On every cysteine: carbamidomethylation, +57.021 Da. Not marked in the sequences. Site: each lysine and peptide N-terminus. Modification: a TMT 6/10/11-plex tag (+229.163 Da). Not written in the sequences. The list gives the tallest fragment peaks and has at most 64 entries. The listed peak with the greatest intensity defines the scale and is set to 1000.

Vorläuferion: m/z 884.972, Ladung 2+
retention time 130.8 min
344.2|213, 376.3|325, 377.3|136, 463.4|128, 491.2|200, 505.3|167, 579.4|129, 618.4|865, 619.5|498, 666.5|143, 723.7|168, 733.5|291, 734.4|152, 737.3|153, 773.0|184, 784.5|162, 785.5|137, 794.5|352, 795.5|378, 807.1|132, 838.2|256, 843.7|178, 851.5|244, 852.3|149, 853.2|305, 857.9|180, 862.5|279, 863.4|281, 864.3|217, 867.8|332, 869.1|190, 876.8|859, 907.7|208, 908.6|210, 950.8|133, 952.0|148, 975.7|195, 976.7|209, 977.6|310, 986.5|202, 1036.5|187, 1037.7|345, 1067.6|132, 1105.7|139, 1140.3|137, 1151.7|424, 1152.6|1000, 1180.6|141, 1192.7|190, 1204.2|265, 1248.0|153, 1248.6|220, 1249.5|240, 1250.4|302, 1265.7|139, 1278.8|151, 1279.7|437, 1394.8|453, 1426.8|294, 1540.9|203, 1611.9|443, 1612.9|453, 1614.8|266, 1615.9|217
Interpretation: NFSSEIEDLEK (0.99)
Mods: only the fixed ones
Monoisotopic mass: 1767.9296 Da
Share of listed intensity explained: 23%
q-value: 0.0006
Species: Homo sapiens
Observed mass: 1767.929 Da
Stretches of unproven order: S3-E5
Fragment annotation: {"y1": 376.3, "y2": 505.3, "y3": 618.4, "y4": 733.5, "y5": 862.5, "y6": 975.7, "y9": 1278.8, "b1": 344.2, "b5": 794.5, "b6": 907.7, "b7": 1036.5, "b8": 1151.7, "a2": 463.4, "y4 M+1": 734.4}

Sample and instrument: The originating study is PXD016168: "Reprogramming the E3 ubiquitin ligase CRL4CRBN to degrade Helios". Sample: Homo sapiens. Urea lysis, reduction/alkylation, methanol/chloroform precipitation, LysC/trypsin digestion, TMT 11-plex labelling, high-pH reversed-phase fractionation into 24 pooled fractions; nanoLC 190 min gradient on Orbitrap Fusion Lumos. Sample conditions: run type: fraction series; strain: Jurkat; material: cells; health: T-cell acute lymphoblastic leukemia cell line; time: 4 hours; tmt channels: vehicle (DMSO) x3, ALV1 1 µM, ALV2 1 µM; fraction: 12. Cleaved with trypsin. The instrument in this experiment was Orbitrap Fusion Lumos; ions were fragmented by CID. Fragment tolerance: 0.5 m/z.